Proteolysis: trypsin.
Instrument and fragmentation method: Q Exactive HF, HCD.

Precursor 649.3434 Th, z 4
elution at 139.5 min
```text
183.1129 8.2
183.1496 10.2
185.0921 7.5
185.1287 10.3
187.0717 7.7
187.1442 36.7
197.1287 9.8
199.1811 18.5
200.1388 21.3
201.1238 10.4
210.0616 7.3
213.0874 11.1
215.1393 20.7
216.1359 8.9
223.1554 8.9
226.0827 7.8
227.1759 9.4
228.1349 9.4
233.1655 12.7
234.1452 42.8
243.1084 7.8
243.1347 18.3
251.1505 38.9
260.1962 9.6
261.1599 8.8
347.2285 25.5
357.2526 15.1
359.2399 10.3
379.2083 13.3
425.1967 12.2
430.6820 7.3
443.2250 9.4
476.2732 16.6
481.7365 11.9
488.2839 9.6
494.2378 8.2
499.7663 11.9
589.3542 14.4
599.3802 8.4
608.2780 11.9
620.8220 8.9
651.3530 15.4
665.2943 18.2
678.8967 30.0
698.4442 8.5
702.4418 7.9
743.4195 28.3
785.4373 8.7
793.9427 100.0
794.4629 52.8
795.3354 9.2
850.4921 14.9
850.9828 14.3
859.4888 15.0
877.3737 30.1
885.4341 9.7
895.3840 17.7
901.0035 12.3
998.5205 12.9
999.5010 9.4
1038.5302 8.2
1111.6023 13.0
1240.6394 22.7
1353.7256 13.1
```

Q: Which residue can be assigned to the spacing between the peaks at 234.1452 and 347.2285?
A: It works out to 113.0833, which fits leucine or isoleucine (L/I) (residue mass 113.0841).

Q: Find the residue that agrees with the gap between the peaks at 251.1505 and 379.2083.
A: Between the peaks lies a gap of 128.0578, matching glutamine (Q), for which the residue mass is 128.0586.

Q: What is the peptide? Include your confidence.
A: LHQDNGETITEERIQQIIELSK
Probability correct: 0.99

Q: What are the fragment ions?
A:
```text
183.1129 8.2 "int. LS-H2O"
183.1496 10.2 "none"
185.0921 7.5 "none"
185.1287 10.3 "none"
187.0717 7.7 "int. GE"
187.1442 36.7 "int. TI-CO"
197.1287 9.8 "int. TI-H2O"
199.1811 18.5 "int. II-CO"
200.1388 21.3 "none"
201.1238 10.4 "int. LS"
210.0616 7.3 "none"
213.0874 11.1 "none"
215.1393 20.7 "int. TI"
216.1359 8.9 "y2-H2O"
223.1554 8.9 "a2"
226.0827 7.8 "none"
227.1759 9.4 "int. II"
228.1349 9.4 "none"
233.1655 12.7 "none"
234.1452 42.8 "y2"
243.1084 7.8 "none"
243.1347 18.3 "int. IE"
251.1505 38.9 "b2"
260.1962 9.6 "none"
261.1599 8.8 "none"
347.2285 25.5 "y3"
357.2526 15.1 "none"
359.2399 10.3 "none"
379.2083 13.3 "b3"
425.1967 12.2 "none"
430.6820 7.3 "none"
443.2250 9.4 "none"
476.2732 16.6 "y4"
481.7365 11.9 "none"
488.2839 9.6 "none"
494.2378 8.2 "b4"
499.7663 11.9 "none"
589.3542 14.4 "y5"
599.3802 8.4 "none"
608.2780 11.9 "b5"
620.8220 8.9 "none"
651.3530 15.4 "none"
665.2943 18.2 "b6"
678.8967 30.0 "y11(2+)"
698.4442 8.5 "none"
702.4418 7.9 "y6"
743.4195 28.3 "y12(2+)"
785.4373 8.7 "y13-NH3(2+)"
793.9427 100.0 "y13(2+)"
794.4629 52.8 "none"
795.3354 9.2 "none"
850.4921 14.9 "y14(2+)"
850.9828 14.3 "none"
859.4888 15.0 "none"
877.3737 30.1 "b8-H2O"
885.4341 9.7 "none"
895.3840 17.7 "b8"
901.0035 12.3 "y15(2+)"
998.5205 12.9 "none"
999.5010 9.4 "none"
1038.5302 8.2 "none"
1111.6023 13.0 "none"
1240.6394 22.7 "none"
1353.7256 13.1 "none"
```

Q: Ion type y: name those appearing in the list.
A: y2, y3, y4, y5, y6, y11, y12, y13, y14 and y15.

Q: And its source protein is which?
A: DNA replication licensing factor mcm-4 (mcm-4, Q95XQ8, Caenorhabditis elegans), residues 392 to 413.

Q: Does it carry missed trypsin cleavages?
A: 1, located after R13.